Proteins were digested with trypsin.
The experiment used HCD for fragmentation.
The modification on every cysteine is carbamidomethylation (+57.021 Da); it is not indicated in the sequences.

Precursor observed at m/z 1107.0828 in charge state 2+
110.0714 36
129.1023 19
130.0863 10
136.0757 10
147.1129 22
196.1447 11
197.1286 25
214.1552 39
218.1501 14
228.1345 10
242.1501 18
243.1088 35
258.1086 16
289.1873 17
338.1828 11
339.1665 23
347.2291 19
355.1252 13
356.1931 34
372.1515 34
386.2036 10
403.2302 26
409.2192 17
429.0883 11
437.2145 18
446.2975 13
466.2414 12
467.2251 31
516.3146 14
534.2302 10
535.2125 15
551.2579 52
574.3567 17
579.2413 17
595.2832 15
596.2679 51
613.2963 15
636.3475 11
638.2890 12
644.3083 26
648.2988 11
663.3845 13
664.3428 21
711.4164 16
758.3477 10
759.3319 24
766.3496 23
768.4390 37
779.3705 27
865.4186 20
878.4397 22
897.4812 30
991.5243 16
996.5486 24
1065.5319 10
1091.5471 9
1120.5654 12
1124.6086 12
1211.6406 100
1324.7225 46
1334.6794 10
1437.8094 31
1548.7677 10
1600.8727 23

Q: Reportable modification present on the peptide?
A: No modification to report.

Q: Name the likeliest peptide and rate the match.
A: {"QINQEYLISQVEGHQVSLK": "secure"}

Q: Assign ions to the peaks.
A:
1211.6406 y11
596.2679 b5-NH3
1324.7225 y12
214.1552 a2
768.4390 y7
110.0714 imm. H
243.1088 NQ internal
356.1931 b3
372.1515 NQE internal
467.2251 b4-NH3
1437.8094 y13
897.4812 y8
759.3319 b6-NH3
996.5486 y9
1600.8727 y14
339.1665 b3-NH3
147.1129 y1
347.2291 y3
129.1023 y1-H2O
242.1501 b2
574.3567 y5
711.4164 y6
258.1086 QE internal
535.2125 NQEY internal
613.2963 b5
595.2832 b5-H2O
446.2975 y4
1124.6086 y10
466.2414 b4-H2O
338.1828 b3-H2O
758.3477 b6-H2O
130.0863 y1-NH3
136.0757 imm. Y
228.1345 IN internal

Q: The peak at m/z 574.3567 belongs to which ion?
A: m/z 574.3567 is labelled y5, which refers to the last 5 residues (QVSLK), charge 1+.

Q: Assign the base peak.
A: m/z 1211.6406 is y11: the last 11 residues (SQVEGHQVSLK), charge 1+.

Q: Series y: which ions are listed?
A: y1, y3, y4, y5, y6, y7, y8, y9, y10, y11, y12, y13 and y14.

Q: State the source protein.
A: EKC/KEOPS complex subunit TPRKB (TPRKB, Q9Y3C4), residues 116 to 134.